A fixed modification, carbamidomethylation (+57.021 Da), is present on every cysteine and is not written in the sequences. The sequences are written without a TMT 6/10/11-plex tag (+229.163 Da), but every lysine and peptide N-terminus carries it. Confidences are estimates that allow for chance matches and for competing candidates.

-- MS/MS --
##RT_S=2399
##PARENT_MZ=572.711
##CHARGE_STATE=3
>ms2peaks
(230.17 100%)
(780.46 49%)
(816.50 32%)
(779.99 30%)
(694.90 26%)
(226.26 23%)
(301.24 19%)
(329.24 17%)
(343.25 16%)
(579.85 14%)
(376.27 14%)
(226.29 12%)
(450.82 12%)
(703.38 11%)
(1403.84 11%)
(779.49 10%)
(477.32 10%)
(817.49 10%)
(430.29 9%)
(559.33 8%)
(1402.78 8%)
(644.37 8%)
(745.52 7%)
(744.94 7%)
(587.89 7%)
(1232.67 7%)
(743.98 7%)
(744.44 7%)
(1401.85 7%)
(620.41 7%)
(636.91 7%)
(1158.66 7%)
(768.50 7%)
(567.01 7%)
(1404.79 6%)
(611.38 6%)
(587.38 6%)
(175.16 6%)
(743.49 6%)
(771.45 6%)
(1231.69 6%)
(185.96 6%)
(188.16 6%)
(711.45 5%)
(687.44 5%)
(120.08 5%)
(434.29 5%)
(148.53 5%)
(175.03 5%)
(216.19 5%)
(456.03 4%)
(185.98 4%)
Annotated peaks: whole tag (230.17), b1 (343.25), y1 (376.27), b4(2+) (450.82), y2 (477.32), y6(2+) (587.38), y6(2+) 13C (587.89), b7(2+) (620.41), y7(2+) (636.91), y8(2+) (687.44), y5 (816.50)
Call: LTVKPIETK
How sure: 0.99
Theoretical neutral mass: 1715.1165 Da
Intensity explained: 34%
Backbone bonds with an ion: 6 of 8
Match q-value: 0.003
Source protein: PSME3-interacting protein (PSME3IP1, Q9GZU8)
Position in protein: 136-144
Protein's organism: Homo sapiens

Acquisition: Taxon: Homo sapiens. Digestion protease: trypsin. Spectra were acquired by HCD fragmentation; the instrument was Orbitrap Fusion.